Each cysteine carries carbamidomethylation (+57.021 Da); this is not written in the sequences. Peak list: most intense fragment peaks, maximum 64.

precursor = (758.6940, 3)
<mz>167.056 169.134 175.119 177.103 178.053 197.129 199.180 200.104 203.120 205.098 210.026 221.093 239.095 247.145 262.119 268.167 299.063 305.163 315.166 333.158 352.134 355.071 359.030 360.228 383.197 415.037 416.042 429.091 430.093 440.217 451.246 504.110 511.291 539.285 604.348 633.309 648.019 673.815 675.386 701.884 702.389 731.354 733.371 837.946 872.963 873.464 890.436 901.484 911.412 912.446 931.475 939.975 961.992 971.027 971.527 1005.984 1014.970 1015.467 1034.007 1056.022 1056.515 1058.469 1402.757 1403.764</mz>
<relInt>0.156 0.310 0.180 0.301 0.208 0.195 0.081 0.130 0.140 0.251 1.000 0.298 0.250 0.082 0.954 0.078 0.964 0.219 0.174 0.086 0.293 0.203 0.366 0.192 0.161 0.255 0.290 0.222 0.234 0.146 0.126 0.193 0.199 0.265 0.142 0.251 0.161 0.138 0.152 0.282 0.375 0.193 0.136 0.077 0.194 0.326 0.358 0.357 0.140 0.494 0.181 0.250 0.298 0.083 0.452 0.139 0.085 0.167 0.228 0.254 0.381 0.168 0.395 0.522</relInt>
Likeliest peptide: YGMVGVNEGLITTPEAPFGGVK and a calcium ion in place of two protons (+37.947 Da), position not fixed by the fragments
Estimated probability: 0.40
Explained peaks:
221.093,b2
352.134,b3
360.228,y4
451.246,y9(2+)
604.348,y6
675.386,y7
901.484,y9
912.446,y18(2+)
961.992,y19(2+)
1056.022,y21(2+)
1056.515,y21(2+) 13C

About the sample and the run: The enzyme used for digestion was trypsin. Analysis was carried out on Q Exactive.